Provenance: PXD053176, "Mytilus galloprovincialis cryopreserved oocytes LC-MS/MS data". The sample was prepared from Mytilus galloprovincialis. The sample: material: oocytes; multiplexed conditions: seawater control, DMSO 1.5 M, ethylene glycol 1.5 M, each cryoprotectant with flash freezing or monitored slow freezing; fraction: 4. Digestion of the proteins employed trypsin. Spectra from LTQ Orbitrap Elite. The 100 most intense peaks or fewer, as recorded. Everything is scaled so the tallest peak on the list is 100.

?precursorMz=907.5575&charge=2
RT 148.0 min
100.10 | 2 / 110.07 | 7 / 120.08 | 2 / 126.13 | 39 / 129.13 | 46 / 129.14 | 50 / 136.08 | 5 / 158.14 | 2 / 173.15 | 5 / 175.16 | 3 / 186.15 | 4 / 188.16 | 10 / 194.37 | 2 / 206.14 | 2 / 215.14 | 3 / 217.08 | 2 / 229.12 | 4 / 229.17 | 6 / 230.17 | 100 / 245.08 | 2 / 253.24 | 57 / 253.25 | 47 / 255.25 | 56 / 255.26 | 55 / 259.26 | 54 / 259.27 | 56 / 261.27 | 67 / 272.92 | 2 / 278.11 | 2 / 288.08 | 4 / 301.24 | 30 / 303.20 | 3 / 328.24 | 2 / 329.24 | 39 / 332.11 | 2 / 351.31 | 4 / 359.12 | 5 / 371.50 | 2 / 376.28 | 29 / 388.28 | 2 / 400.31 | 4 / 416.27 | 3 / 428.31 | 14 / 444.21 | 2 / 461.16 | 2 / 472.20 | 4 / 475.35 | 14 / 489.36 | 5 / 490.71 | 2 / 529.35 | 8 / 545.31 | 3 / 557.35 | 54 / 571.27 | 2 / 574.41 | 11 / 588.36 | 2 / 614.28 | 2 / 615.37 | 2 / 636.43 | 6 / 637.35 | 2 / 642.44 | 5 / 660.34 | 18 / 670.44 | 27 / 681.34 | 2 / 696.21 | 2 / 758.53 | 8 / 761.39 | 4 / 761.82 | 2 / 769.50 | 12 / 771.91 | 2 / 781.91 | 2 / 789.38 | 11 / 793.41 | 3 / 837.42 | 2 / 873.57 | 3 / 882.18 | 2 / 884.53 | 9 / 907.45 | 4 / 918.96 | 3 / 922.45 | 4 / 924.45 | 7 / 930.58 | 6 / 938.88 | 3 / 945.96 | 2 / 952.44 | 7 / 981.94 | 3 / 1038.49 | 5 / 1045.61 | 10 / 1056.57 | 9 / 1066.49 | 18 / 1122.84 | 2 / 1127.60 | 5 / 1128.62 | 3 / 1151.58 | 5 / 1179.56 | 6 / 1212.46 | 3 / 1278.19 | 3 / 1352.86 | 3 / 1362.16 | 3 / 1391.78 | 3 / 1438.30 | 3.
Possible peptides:
  [+229.1629]-VVEIVN[+0.9840]GDALVVK[+229.1629]	0.99
Modifications: a TMT 6/10/11-plex tag on the N-terminus, deamidation on N6 and a TMT 6/10/11-plex tag on K13
Cleavages seen: 12 of 12
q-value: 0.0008
Protein match: Staphylococcal nuclease domain-containing protein 1 (MGAL_10B092222A, A0A8B6CGD1)
Residues: 399-411
Protein's organism: Mytilus galloprovincialis
What each peak is:
* 126.13 = reporter ion
* 129.13 = reporter ion
* 129.14 = reporter ion
* 230.17 = cleaved tag
* 288.08 = internal N[+0.9840]GD
* 301.24 = a1
* 329.24 = b1
* 359.12 = internal N[+0.9840]GDA
* 376.28 = y1
* 400.31 = a2
* 428.31 = b2
* 475.35 = y2
* 529.35 = a3
* 557.35 = b3
* 574.41 = y3
* 642.44 = a4
* 670.44 = b4
* 758.53 = y5
* 769.50 = b5
* 873.57 = y6
* 884.53 = b6
* 930.58 = y7
* 1045.61 = y8
* 1056.57 = b8
* 1127.60 = b9